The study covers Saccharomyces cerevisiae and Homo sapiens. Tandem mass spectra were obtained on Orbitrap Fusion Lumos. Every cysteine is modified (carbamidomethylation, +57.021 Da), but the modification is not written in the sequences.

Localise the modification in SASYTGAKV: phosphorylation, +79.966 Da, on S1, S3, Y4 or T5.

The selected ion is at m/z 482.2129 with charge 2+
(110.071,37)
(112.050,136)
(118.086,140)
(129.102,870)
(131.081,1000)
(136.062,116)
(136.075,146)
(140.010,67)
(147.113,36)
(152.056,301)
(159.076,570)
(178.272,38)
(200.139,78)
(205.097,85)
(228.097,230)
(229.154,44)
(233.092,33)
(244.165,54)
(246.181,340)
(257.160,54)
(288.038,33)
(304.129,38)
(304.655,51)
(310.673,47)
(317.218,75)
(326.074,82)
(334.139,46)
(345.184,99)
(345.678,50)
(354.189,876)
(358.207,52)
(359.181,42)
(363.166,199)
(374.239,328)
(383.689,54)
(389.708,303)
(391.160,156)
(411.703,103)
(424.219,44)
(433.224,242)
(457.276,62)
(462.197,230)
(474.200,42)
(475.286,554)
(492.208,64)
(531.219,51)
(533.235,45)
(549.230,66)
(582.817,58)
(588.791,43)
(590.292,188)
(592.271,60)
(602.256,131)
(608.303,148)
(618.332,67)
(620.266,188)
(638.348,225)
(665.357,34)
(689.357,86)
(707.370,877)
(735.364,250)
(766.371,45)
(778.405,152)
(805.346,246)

S3 accounts for b3 at 326.074 and y6 at 638.348, which Y4 cannot do. b2 at 159.076 and y7 at 805.346 can be matched with the modification on S3, but not with it on S1. Putting the modification on S3 matches b3 at 326.074, y5 at 475.286 and y6 at 638.348; putting it on T5 does not. site: S3 | peptide: SAS[Phospho]YTGAKV.

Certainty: 99%
Matched peaks:
- 118.086: y1
- 246.181: y2
- 317.218: y3
- 374.239: y4
- 475.286: y5
- 638.348: y6
- 805.346: y7
- 159.076: b2
- 326.074: b3
- 229.154: y2-NH3
- 457.276: y5-H2O
- 310.673: y6-H2O++
- 707.370: y7-H3PO4
- 354.189: y7-H3PO4++
- 778.405: y8-H3PO4
- 389.708: y8-H3PO4++
- 228.097: b3-H3PO4
- 391.160: b4-H3PO4
- 492.208: b5-H3PO4
- 549.230: b6-H3PO4
- 620.266: b7-H3PO4
- 131.081: a2
- 433.224: precursor-H3PO4++
- 200.139: internal AK
- 257.160: internal GAK
- 358.207: internal TGAK
- 136.075: immonium Y